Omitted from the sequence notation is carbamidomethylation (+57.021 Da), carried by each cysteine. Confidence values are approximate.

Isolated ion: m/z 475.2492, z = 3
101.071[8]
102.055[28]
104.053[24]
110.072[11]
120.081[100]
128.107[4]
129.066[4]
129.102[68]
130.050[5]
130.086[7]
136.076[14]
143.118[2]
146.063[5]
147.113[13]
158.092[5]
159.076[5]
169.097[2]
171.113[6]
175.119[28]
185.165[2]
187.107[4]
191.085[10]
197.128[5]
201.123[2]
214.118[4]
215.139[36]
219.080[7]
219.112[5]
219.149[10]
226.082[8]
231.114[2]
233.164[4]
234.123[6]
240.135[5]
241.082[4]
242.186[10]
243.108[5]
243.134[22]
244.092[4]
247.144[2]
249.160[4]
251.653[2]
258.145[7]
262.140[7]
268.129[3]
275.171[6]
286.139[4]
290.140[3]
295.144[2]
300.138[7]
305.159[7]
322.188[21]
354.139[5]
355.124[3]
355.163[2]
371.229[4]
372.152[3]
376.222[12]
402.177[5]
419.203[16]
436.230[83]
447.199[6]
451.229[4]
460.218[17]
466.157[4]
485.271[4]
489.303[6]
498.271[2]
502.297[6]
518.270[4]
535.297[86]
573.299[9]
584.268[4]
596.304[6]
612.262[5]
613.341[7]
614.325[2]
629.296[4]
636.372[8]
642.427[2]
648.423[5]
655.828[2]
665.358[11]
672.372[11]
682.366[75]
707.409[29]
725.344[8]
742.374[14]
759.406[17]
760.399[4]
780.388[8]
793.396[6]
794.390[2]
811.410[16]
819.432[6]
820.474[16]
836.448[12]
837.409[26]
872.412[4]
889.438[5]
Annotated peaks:
ion	m/z
y1	175.119
y2	322.188
y3	436.230
y4	535.297
y5	682.366
y6	811.410
y10++	655.828
b2	242.186
b3	371.229
b4	485.271
b6	742.374
b7	889.438
y1-NH3	158.092
y2-NH3	305.159
y3-NH3	419.203
y4-NH3	518.270
y6-H2O	793.396
y6-NH3	794.390
b5-NH3	596.304
b6-NH3	725.344
b7-NH3	872.412
VN internal	214.118
FV-CO internal	219.149
EN-H2O internal	226.082
KE-H2O internal	240.135
NQ internal	243.108
EN internal	244.092
FV internal	247.144
KE internal	258.145
ENQ-H2O internal	354.139
ENQ internal	372.152
immonium Q	101.071
immonium E	102.055
immonium F	120.081
Sequence: LKENQEFVNFR
Confidence in the match: near certain
Theoretical neutral mass: 1422.7256 Da | Intensity explained: 51% | Bonds covered: 10 of 10 | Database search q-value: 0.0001 | Measured neutral mass: 1422.726 Da

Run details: Taxon: Mus musculus. Conditions of this sample: material: whole brain lysate immunoprecipitate; treatment: anti-Gαo IP, GDP; dose: 100 µM nucleotide; extract: gel plug in-gel tryptic digest. Proteins were proteolysed with trypsin. Source instrument: Q Exactive Plus.